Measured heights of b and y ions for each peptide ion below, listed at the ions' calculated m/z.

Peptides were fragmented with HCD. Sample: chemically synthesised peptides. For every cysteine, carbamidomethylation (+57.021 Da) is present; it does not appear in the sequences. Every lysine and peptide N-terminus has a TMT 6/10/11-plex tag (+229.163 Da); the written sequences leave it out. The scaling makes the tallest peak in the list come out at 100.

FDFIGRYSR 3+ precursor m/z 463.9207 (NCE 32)
<peaks>
449.75 | 100 y7²⁺
492.27 | 89 b2
639.33 | 59 b3
175.12 | 11 y1
425.21 | 11 y3
608.32 | 11 b8²⁺
483.27 | 7 b6²⁺
507.26 | 7 y8²⁺
377.24 | 4 b1
638.34 | 4 y5
752.42 | 4 b4
</peaks>

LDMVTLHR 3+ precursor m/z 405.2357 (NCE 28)
<peaks>
526.31 | 100 y4
458.28 | 96 b2
589.32 | 91 b3
425.26 | 34 y3
312.18 | 30 y2
175.12 | 19 y1
688.39 | 19 b4
263.66 | 15 y4²⁺
625.38 | 12 y5
789.44 | 7 b5
213.13 | 5 y3²⁺
156.59 | 4 y2²⁺
343.25 | 4 b1
902.52 | 1 b6
</peaks>

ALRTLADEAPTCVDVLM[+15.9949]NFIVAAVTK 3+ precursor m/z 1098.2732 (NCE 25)
<peaks>
1097.59 | 100 y18²⁺
1238.64 | 25 b20²⁺
1182.10 | 24 b19²⁺
817.53 | 19 y6
1288.18 | 18 b21²⁺
718.47 | 17 y5
930.62 | 13 y7
1323.70 | 13 b22²⁺
647.43 | 12 y4
871.95 | 11 b14²⁺
978.03 | 11 b16²⁺
1051.54 | 11 b17²⁺
477.32 | 10 y2
921.49 | 10 b15²⁺
576.39 | 9 y3
1108.57 | 9 b18²⁺
1359.21 | 9 b23²⁺
1408.75 | 8 b24²⁺
376.28 | 6 y1
485.80 | 6 b7²⁺
1170.67 | 6 b9
1191.73 | 6 y9
1338.77 | 4 y10
814.44 | 3 b13²⁺
1451.85 | 3 y11
1459.27 | 3 b25²⁺
550.32 | 2 b8²⁺
970.59 | 2 b7
1550.92 | 2 y12
585.84 | 1 b9²⁺
764.90 | 1 b12²⁺
</peaks>

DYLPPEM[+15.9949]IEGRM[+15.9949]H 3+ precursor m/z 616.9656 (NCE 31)
<peaks>
621.34 | 100 b3
508.26 | 25 b2
614.78 | 15 y10²⁺
645.28 | 14 y5
156.08 | 13 y1
516.23 | 10 y4
758.36 | 8 y6
944.49 | 8 b6
345.20 | 5 b1
453.20 | 4 y7²⁺
1131.49 | 4 y9
379.68 | 3 y6²⁺
718.40 | 3 b4
905.40 | 3 y7
1091.53 | 3 b7
773.89 | 2 b11²⁺
847.41 | 2 b12²⁺
1034.44 | 2 y8
258.62 | 1 y4²⁺
323.14 | 1 y5²⁺
</peaks>

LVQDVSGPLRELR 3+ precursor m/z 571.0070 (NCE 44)
<peaks>
685.41 | 100 b4
288.20 | 85 y2
513.81 | 75 y9²⁺
175.12 | 72 y1
343.25 | 68 b1
442.32 | 63 b2
570.38 | 23 b3
417.25 | 14 y3
684.88 | 10 y12²⁺
464.27 | 9 y8²⁺
420.76 | 8 y7²⁺
647.89 | 8 b10²⁺
712.41 | 8 b11²⁺
635.35 | 7 y11²⁺
392.25 | 6 y6²⁺
784.48 | 6 b5
871.51 | 5 b6
928.53 | 5 b7
927.54 | 4 y8
768.95 | 3 b12²⁺
287.18 | 2 y4²⁺
783.48 | 2 y6
840.51 | 2 y7
1026.61 | 2 y9
1269.69 | 2 y11
573.35 | 1 y4
</peaks>